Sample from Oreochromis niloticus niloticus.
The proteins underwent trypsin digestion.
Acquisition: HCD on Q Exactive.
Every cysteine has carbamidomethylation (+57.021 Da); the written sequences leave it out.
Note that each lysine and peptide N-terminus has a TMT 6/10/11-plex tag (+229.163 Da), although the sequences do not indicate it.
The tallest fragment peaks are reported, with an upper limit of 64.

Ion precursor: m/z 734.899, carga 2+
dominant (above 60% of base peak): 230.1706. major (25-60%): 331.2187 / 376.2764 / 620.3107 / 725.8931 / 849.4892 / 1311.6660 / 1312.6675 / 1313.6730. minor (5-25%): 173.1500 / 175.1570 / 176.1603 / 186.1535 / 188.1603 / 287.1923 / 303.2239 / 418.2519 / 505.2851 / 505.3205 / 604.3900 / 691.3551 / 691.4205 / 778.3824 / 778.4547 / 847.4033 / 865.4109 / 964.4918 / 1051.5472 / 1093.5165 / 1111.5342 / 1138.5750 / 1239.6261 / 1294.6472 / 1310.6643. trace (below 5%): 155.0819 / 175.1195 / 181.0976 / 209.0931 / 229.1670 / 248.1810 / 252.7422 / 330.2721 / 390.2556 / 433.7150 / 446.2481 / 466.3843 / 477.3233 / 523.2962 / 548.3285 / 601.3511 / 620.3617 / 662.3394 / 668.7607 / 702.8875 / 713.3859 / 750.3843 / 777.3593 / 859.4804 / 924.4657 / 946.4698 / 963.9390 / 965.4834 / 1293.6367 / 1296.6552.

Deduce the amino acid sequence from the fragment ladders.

Precursor m/z 734.899 at 2+ works out to 1467.783 Da neutral mass.

y ladder from the C-terminus, baseline water + proton = 19.018:
y1 376.2764: +357.2586 = K(+229.16)
y2 505.3205: +129.0441 = E
y3 604.3900: +99.0695 = V
y4 691.4205: +87.0305 = S
y5 778.4547: +87.0342 = S
y6 849.4892: +71.0345 = A
y8 1051.5472: +202.0580 = a gap that could be A + M, or D + S
y9 1138.5750: +87.0278 = S
Intact peptide (MH+) less the final y ion: 330.22 = T with the terminal +229.16

With a proton (1.007) as the starting point, the b ladder from the N-terminus reads:
b1 331.2187: +330.2114 = T with the terminal +229.16
b2 418.2519: +87.0332 = S
b3 505.2851: +87.0332 = S
b4 620.3107: +115.0256 = D
b5 691.3551: +71.0444 = A
b6 778.3824: +87.0273 = S
b7 865.4109: +87.0285 = S
b8 964.4918: +99.0809 = V
b9 1093.5165: +129.0247 = E
Difference between MH+ less water and the last b ion: 357.26 = K(+229.16)

The spectrum is assigned to TSSDASSVEK, calculated mass 1467.782 Da.

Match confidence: almost certain, 99%
What each peak is: [(230.1706, "cleaved tag"), (303.2239, "a1"), (331.2187, "b1"), (376.2764, "y1"), (390.2556, "a2"), (418.2519, "b2"), (505.2851, "b3"), (505.3205, "y2"), (604.3900, "y3"), (620.3107, "b4"), (691.3551, "b5"), (691.4205, "y4"), (725.8931, "p-18^2"), (750.3843, "a6"), (778.3824, "b6"), (778.4547, "y5"), (847.4033, "b7-18"), (849.4892, "y6"), (865.4109, "b7"), (946.4698, "b8-18"), (964.4918, "b8"), (1051.5472, "y8"), (1093.5165, "b9"), (1138.5750, "y9")]